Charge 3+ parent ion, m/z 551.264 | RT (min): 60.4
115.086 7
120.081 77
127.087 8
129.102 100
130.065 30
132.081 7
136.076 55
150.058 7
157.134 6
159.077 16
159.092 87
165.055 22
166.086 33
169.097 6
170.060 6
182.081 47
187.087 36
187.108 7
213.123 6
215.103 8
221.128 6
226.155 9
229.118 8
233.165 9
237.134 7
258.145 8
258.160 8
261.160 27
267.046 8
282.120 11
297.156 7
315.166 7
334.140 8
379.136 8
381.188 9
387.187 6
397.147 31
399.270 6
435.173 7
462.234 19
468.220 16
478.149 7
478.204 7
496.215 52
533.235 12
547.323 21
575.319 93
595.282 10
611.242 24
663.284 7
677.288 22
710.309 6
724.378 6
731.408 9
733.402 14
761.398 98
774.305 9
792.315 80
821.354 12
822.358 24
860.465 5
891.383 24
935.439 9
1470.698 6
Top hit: KGEFIWVDGSHVDY
Confidence in the match: very strong, 99%
Modifications: none; Formula: C77H106N18O23; Calculated mass: 1650.7678 Da; Organism: Homo sapiens; Measured neutral mass: 1650.770 Da; Order not fixed by the main ion series: K1-E3, G9-S10, H11-D13
Fragment ions: immonium F = 120.081, immonium Y = 136.076, immonium W = 159.092, b2-NH3 = 169.097, y1 = 182.081, int(VD-CO) = 187.108, int(VD) = 215.103, int(FI-CO) = 233.165, int(HV) = 237.134, int(FI) = 261.160, int(GSH) = 282.120, b3-H2O = 297.156, b3 = 315.166, int(GEF) = 334.140, int(GSHV) = 381.188, int(DGSH) = 397.147, b4 = 462.234, y4 = 533.235, a5 = 547.323, b5 = 575.319, y6 = 677.288, a6 = 733.402, b6 = 761.398, y7-H2O = 774.305, y7 = 792.315, b7 = 860.465, y8 = 891.383, b13 = 1470.698

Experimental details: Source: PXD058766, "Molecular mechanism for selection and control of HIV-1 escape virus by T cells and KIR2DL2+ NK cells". The study's record names Homo sapiens and Human immunodeficiency virus 1. Sample details: strain: CD4.221-C*12:02; material: B lymphoblastoid cells; treatment: HIV-1 NL4-3 PolV472A infection; genotype: virus Pol V472A mutant; time: 3 days post infection; extract: HLA class I peptides (W6/32 immunoprecipitation); fraction: even fraction pool. Data were acquired on peptides that had not been treated with a protease. The measurements were made on Q Exactive HF.